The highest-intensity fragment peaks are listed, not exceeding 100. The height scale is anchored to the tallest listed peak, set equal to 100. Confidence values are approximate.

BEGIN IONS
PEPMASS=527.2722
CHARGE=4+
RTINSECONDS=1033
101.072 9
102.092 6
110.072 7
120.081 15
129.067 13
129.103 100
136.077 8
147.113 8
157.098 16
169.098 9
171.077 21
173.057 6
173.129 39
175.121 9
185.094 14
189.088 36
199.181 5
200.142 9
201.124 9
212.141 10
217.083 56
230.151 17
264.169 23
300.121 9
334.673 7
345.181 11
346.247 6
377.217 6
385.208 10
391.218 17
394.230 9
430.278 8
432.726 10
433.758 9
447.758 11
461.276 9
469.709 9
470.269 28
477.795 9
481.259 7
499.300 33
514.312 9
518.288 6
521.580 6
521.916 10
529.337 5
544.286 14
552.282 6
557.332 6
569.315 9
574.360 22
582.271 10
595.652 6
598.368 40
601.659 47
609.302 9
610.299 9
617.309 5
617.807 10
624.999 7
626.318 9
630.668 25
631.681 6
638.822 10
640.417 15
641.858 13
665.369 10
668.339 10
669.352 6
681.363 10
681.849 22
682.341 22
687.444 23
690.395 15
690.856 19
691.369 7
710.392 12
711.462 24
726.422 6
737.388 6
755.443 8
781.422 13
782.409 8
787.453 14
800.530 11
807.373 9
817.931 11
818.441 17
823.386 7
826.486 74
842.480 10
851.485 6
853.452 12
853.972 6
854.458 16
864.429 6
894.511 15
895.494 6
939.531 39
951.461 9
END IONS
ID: TDSPASQHGSAKPSDIPAALR
P(correct): 0.99
Modifications: none
Monoisotopic mass: 2105.0501 Da
Share of listed intensity explained: 27%
Precursor neutral mass: 2105.060 Da
Assigned peaks:
Imm-Q 101.072
Imm-H 110.072
y1 175.121
a2 189.088
b2 217.083
y5++ 264.169
int(DSP) 300.121
y4 430.278
y9++ 470.269
y17+++ 569.315
y18+++ 601.659
y19+++ 630.668
y6 640.417
y13++ 641.858
y14++ 710.392
y7 755.443
y16++ 817.931
y8 842.480
y17++ 853.452
y9 939.531

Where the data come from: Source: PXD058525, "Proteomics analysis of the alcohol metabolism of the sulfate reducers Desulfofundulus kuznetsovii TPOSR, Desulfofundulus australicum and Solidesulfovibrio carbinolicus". The sample: material: cells; genotype: wild type; treatment: electron donor: methanol; dose: 20 mM; medium: sulfate basal medium with cobalt and vitamin B12; time: mid-exponential phase. Digested with trypsin. Mass spectrometer: Orbitrap Exploris 480. Fragmentation method: HCD.